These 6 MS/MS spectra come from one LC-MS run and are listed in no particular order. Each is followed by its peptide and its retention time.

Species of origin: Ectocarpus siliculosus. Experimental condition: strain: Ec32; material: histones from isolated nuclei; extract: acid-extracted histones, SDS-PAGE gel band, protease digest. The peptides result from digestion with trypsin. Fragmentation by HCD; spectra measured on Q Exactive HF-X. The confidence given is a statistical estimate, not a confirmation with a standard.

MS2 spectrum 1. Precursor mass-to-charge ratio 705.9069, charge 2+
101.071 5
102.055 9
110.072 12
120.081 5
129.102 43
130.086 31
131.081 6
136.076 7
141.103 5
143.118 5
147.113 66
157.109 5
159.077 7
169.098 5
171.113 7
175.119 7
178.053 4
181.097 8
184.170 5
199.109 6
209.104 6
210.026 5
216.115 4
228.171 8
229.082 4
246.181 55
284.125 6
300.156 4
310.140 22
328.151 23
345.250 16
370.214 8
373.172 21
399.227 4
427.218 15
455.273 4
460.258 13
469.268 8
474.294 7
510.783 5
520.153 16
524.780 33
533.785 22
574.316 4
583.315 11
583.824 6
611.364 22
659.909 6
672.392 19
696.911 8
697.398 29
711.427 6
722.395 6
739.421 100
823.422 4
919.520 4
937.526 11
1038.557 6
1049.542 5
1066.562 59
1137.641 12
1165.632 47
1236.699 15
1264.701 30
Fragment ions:
- 147.113: y1
- 246.181: y2
- 345.250: y3
- 474.294: y4
- 672.392: y6
- 455.273: b4
- 611.364: b6
- 739.421: b7
- 370.214: b7++
- 937.526: b9
- 469.268: b9++
- 1066.562: b10
- 533.785: b10++
- 1165.632: b11
- 583.315: b11++
- 1264.701: b12
- 129.102: y1-H2O
- 130.086: y1-NH3
- 228.171: y2-H2O
- 1236.699: y12-H2O
- 722.395: b7-NH3
- 919.520: b9-H2O
- 460.258: b9-H2O++
- 1049.542: b10-NH3
- 524.780: b10-H2O++
- 574.316: b11-H2O++
- 711.427: a7
- 1137.641: a11
- 697.398: parent-NH3++
- 171.113: internal PT-CO
- 181.097: internal PT-H2O
- 199.109: internal PT
- 310.140: internal PTE-H2O
- 328.151: internal PTE
- 427.218: internal PTEV
- 101.071: imm. Q
- 102.055: imm. E
Best hit: RLANGVQPTEVVK
Conf.: 99%
RT: 33.2 min

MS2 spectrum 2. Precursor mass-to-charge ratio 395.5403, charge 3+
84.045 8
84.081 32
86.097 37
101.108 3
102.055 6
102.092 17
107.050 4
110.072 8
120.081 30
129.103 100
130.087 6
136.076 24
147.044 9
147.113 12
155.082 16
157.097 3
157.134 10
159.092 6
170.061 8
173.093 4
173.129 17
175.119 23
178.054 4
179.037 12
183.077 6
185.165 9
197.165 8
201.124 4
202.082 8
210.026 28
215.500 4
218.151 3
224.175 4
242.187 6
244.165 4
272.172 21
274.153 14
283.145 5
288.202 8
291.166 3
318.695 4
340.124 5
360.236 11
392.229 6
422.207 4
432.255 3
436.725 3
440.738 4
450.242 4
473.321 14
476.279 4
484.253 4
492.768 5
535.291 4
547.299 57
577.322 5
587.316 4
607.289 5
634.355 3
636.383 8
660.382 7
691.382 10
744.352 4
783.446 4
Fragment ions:
- 175.119: y1
- 360.236: y3
- 473.321: y4
- 636.383: y5
- 318.695: y5++
- 783.446: y6
- 392.229: y6++
- 492.768: y8++
- 440.738: y7-NH3++
- 484.253: y8-NH3++
- 183.077: b2-H2O
- 102.055: a1
- 173.093: a2
- 84.045: imm. E-H2O
- 84.081: imm. K-NH3
- 86.097: imm. L/I
- 101.108: imm. K
- 120.081: imm. F
- 136.076: imm. Y
Best hit: EASNFYLGKR
Conf.: 99%
RT: 32.3 min

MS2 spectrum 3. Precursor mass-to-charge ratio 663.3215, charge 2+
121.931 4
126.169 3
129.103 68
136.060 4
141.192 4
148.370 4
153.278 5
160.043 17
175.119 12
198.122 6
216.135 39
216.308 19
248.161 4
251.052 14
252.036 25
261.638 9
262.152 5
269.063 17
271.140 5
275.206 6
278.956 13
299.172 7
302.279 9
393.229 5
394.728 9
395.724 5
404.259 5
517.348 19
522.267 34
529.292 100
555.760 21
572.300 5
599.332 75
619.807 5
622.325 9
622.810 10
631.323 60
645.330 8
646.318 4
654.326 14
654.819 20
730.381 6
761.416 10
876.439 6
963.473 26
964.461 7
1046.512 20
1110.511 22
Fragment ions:
- 248.161: y2
- 404.259: y3
- 517.348: y4
- 761.416: y6
- 876.439: y7
- 963.473: y8
- 1110.511: y9
- 555.760: y9++
- 619.807: y10++
- 216.135: b2
- 129.103: y1-H2O
- 1046.512: y9-CH4SO
- 198.122: b2-H2O
- 299.172: b3-CH4SO
- 631.323: parent-CH4SO++
Best hit: SKM(+15.99)SDEDLRTK
Conf.: 99%
RT: 16.9 min

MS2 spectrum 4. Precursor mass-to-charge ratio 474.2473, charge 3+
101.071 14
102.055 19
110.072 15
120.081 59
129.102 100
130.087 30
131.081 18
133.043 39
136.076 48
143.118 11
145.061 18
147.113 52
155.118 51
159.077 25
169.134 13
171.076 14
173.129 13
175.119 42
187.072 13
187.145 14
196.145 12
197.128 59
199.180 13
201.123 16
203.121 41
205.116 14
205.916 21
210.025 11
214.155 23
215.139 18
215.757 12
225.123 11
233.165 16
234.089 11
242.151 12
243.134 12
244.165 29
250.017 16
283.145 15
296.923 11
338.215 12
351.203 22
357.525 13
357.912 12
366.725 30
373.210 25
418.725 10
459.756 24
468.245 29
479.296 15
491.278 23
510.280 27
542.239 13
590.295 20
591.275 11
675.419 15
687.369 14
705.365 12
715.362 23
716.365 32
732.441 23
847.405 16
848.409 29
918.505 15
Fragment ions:
- 147.113: y1
- 351.203: y3
- 479.296: y4
- 675.419: y6
- 338.215: y6++
- 732.441: y7
- 366.725: y7++
- 918.505: y9
- 459.756: y9++
- 510.280: y10++
- 590.295: y11++
- 242.151: b2
- 129.102: y1-H2O
- 130.087: y1-NH3
- 225.123: b2-NH3
- 542.239: b5-H2O
- 101.071: a1
- 214.155: a2
- 468.245: parent-H2O+++
- 102.055: imm. E
- 120.081: imm. F
- 133.043: imm. C(cam)
Best hit: QLC(+57.02)TGEGPVKGFK
Conf.: 99%
RT: 35.4 min

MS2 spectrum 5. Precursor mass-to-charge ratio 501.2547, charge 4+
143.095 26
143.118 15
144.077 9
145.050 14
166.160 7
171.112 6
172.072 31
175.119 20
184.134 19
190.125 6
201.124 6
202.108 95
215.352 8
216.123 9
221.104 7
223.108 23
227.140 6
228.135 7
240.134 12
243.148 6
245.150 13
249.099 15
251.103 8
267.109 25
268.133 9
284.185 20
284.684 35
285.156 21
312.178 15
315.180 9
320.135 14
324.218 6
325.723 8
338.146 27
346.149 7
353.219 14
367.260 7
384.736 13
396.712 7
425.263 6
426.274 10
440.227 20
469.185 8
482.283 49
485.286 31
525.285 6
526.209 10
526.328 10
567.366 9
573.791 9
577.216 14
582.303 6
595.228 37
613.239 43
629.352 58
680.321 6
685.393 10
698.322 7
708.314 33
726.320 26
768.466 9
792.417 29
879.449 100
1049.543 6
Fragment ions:
- 175.119: y1
- 312.178: y2
- 425.263: y3
- 482.283: y4
- 629.352: y5
- 315.180: y5++
- 792.417: y6
- 396.712: y6++
- 879.449: y7
- 440.227: y7++
- 525.285: y9++
- 582.303: y10++
- 267.109: b2
- 338.146: b3
- 469.185: b4
- 526.209: b5
- 613.239: b6
- 726.320: b7
- 573.791: y10-NH3++
- 249.099: b2-H2O
- 320.135: b3-H2O
- 595.228: b6-H2O
- 708.314: b7-H2O
- 143.118: internal GI-CO
- 144.077: internal NG-CO
- 171.112: internal GI
- 172.072: internal NG
- 201.124: internal SI
- 223.108: internal SY-CO
- 228.135: internal LN
- 251.103: internal SY
- 285.156: internal LNG
Best hit: EHAMGSILNGISYFGLHR
Conf.: 99%
RT: 70.9 min

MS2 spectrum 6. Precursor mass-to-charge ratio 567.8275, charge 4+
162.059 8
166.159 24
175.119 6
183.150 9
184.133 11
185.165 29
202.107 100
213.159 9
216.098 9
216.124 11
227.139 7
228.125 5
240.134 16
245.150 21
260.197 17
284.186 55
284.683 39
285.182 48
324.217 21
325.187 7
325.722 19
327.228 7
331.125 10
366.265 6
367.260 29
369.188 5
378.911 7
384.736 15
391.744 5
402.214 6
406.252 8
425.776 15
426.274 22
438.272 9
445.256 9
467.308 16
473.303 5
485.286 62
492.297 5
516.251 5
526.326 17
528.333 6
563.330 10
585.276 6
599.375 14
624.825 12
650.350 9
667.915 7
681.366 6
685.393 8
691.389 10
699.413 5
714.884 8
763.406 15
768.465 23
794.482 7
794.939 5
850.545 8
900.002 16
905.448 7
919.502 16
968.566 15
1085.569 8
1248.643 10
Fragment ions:
- 260.197: y2
- 599.375: y5
- 1085.569: y9
- 1248.643: y10
- 624.825: y10++
- 681.366: y11++
- 794.939: y13++
- 900.002: y15++
- 213.159: b2
- 794.482: b7
- 227.139: b4-NH3++
- 185.165: a2
- 563.330: parent-H2O++++
Best hit: LVEKPINLIYNEDKPIEIK
Conf.: 99%
RT: 60.9 min